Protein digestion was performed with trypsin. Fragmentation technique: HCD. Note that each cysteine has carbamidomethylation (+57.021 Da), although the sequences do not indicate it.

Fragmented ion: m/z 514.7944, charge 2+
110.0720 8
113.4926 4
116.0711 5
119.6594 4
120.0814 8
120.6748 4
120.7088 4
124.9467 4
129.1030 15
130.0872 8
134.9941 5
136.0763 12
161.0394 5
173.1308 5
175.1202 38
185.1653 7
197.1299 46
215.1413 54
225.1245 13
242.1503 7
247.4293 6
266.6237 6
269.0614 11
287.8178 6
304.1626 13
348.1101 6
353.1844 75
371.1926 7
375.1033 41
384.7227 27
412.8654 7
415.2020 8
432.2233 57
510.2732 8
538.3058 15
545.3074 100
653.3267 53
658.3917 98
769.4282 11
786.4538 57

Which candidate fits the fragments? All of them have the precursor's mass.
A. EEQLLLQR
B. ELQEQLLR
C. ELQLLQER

C
How many b and y ions does each candidate match? 1 for A, 4 for B and 7 for C.

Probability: 0.99
Ions assigned: 175.1202: y_1, 304.1626: y_2, 432.2233: y_3, 545.3074: y_4, 658.3917: y_5, 786.4538: y_6, 371.1926: b_3, 769.4282: y_6-NH3, 384.7227: y_6-H2O++, 225.1245: b_2-H2O, 353.1844: b_3-H2O, 215.1413: a_2, 242.1503: internal LQ